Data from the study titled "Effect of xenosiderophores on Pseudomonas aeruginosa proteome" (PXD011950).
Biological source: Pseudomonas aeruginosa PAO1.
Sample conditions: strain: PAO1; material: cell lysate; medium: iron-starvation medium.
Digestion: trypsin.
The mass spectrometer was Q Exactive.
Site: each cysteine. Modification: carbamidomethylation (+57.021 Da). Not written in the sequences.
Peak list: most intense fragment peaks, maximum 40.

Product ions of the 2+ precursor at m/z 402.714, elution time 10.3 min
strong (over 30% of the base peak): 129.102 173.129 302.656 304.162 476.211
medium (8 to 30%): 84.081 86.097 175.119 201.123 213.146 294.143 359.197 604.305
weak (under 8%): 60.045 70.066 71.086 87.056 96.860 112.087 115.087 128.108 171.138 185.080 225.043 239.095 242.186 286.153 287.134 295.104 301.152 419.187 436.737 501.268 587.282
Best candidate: SLKGDER [secure, 99%]
Molecular formula: C32H57N11O13; Theoretical neutral mass: 803.4137 Da; Explained intensity: 78%; Bond coverage: 6 of 6; Protein match: Phosphate starvation-inducible protein (PA4874, Q9HUT9); Protein positions: 82-88; Species: Pseudomonas aeruginosa
Annotated peaks: a2 173.129, y2 304.162, y5 2+ 302.656, y4 476.211, y5 604.305, y5-NH3 2+ 294.143, immonium K-NH3 84.081, y1 175.119, b2 201.123, immonium L/I 86.097, y6 2+ 359.197, b5 501.268, internal-KGD 301.152, internal-LK 242.186, immonium R-NH3 112.087, y5-NH3 587.282, y3 419.187, a1 60.045, y2-NH3 287.134, y2-H2O 286.153